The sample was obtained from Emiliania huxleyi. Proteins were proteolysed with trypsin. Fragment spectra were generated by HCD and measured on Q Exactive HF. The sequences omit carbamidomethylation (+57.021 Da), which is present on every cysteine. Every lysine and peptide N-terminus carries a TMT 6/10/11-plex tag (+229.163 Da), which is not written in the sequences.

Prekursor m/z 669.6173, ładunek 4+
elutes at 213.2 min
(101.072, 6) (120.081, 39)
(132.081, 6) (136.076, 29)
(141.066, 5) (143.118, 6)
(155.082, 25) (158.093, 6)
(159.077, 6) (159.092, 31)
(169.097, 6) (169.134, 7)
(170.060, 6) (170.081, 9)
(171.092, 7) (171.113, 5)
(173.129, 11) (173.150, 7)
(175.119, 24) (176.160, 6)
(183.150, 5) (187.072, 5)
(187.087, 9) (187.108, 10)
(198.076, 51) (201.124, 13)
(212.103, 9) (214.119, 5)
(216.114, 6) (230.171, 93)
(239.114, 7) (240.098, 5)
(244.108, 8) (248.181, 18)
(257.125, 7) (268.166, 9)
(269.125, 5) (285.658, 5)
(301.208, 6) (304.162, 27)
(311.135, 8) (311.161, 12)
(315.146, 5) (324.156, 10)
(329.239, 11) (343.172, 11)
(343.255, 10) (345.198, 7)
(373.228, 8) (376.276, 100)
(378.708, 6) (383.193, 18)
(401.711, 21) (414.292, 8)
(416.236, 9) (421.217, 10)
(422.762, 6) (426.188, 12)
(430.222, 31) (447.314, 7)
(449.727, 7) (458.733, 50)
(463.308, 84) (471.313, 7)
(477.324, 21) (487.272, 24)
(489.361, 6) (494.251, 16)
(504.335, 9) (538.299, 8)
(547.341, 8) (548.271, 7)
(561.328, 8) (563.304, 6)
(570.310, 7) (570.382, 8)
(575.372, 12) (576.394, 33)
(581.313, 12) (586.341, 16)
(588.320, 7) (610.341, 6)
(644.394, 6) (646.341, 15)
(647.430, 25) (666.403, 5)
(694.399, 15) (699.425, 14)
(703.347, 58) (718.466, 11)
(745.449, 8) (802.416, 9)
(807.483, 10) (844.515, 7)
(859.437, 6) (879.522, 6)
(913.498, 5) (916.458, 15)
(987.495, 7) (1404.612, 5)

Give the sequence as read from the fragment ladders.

With a charge of 4+, the precursor at m/z 669.6173 amounts to 2674.440 Da as a neutral molecule.

Beginning at water plus a proton (19.018), read the y ions from the C-terminus:
y1 376.276: +357.258 = K(+229.16)
y2 463.308: +87.032 = S
y3 576.394: +113.086 = L/I
y4 647.430: +71.036 = A
y5 718.466: +71.036 = A
How far from the last y ion to MH+? 1956.98 = an unassigned stretch

b series, reading in from the N-terminus, initial value a proton (1.007):
b1 345.198: +344.191 = D with the terminal +229.16
b2 416.236: +71.038 = A
b3 487.272: +71.036 = A
b4 588.320: +101.048 = T
b5 703.347: +115.027 = D
b6 802.416: +99.069 = V
b7 859.437: +57.021 = G
b8 916.458: +57.021 = G
b9 987.495: +71.037 = A

Given the precursor mass, the b ion at 987.495 and the y ion at 718.466 break bonds that are 970.49 apart: an unassigned stretch

Combined: DAATDVGGA{970.49}AALSK. These steps give only the mass of each gap. L = Leu or Ile.

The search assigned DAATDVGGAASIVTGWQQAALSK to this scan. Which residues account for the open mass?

ASIVTGWQQ accounts for the 970.49 gap (calc. 970.487).
Its calculated mass is 2674.433 Da, and the precursor gives 2674.440.

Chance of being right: 0.99
Matched peaks: 101.072 = Imm-Q; 159.092 = Imm-W; 214.119 = int VGG; 230.171 = whole tag; 257.125 = int GGAA; 345.198 = b1+; 376.276 = y1+; 416.236 = b2+; 463.308 = y2+; 487.272 = b3+; 570.310 = b4-H2O+; 576.394 = y3+; 588.320 = b4+; 647.430 = y4+; 703.347 = b5+; 718.466 = y5+; 802.416 = b6+; 859.437 = b7+; 916.458 = b8+; 987.495 = b9+